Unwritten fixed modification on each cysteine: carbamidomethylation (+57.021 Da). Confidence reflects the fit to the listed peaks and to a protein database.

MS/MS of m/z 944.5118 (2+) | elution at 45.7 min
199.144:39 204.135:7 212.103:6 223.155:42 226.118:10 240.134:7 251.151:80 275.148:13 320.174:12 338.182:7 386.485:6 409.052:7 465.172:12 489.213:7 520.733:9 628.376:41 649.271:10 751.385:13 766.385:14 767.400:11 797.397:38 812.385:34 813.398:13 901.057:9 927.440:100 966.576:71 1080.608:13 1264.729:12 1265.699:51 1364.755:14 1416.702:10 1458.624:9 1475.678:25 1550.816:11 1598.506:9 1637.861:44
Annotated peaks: y6 (628.376), y9 +PQL (966.576), y10 +N (1080.608), y12 +GQ (1265.699), y13 +V (1364.755), y14 +W (1550.816), y15 +S (1637.861), b2 +HL (251.151), b3 +S (338.182), y14-NH3^2 (767.400), b3-H2O (320.174), a2 (223.155), internal-NP (212.103), internal-PQ (226.118), internal-PAA (240.134)
Proposed peptides:
1. HLSWVGQNPQLPAATLR (highly likely)
Theoretical neutral mass: 1887.0115 Da
Matched intensity: 52%
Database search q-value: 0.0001
Neutral mass: 1887.009 Da
Residues the ladder does not order: H1-L2, G6-Q7, P9-L11, P12-R17

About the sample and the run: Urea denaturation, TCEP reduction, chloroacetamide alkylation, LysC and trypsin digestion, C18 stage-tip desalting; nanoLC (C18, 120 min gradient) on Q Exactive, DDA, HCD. Sample conditions: organism: Escherichia coli prey with Bdellovibrio bacteriovorus predator; strain: B. bacteriovorus HD100 Δbd0875 on E. coli S17-1; material: empty bdelloplasts enriched by Percoll gradient; genotype: predator deletion of bd0875 (MIDAS adhesin). The enzyme used for digestion was trypsin. Fragment spectra were generated by HCD and measured on Q Exactive.